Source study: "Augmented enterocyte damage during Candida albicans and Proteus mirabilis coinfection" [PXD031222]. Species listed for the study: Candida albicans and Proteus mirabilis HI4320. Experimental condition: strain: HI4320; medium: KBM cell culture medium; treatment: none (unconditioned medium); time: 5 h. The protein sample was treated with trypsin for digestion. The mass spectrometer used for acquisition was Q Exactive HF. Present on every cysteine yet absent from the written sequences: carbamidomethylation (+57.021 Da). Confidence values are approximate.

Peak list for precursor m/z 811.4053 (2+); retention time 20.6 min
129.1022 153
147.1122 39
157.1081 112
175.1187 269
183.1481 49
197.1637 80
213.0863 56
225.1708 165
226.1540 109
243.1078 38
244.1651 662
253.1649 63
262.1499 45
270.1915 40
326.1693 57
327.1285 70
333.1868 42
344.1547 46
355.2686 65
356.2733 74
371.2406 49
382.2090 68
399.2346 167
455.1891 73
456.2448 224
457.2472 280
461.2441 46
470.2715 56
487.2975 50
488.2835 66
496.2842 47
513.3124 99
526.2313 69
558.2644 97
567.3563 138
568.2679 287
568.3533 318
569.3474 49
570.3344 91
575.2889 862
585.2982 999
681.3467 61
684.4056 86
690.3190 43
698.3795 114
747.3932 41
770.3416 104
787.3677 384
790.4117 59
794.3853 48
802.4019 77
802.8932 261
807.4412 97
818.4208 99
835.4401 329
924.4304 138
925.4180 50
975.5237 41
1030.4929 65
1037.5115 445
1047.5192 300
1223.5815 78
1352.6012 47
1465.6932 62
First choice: RLEADIHPDNQASR
Reliability: 99%
Modifications: none | Calculated mass: 1620.7968 Da | Error: -0.5 ppm | Intensity explained: 64% | Bonds covered: 13 of 13 | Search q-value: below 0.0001 | From protein: Acetyltransferase (PMI2916, B4EZL8) | Protein's organism: Proteus mirabilis | Neutral mass: 1620.796 Da | Residues whose order the peaks leave open: none
Ions assigned: 175.12 y1 +R | 262.15 y2 +S | 333.19 y3 +A | 461.24 y4 +Q | 575.29 y5 +N | 690.32 y6 +D | 787.37 y7 +P | 924.43 y8 +H | 1037.51 y9 +I | 1223.58 y11 +AD | 1465.69 y13 +LE | 270.19 b2 +RL | 399.23 b3 +E | 470.27 b4 +A | 585.30 b5 +D | 698.38 b6 +I | 835.44 b7 +H | 1047.52 b9 +PD | 157.11 y1-H2O | 558.26 y5-NH3 | 770.34 y7-NH3 | 253.16 b2-NH3 | 382.21 b3-NH3 | 568.27 b5-NH3 | 818.42 b7-NH3 | 1030.49 b9-NH3 | 371.24 a3 | 807.44 a7 | 802.40 parent-H2O++ | 802.89 parent-NH3++ | 213.09 int(PD) | 243.11 int(NQ) | 327.13 int(PDN) | 455.19 int(PDNQ)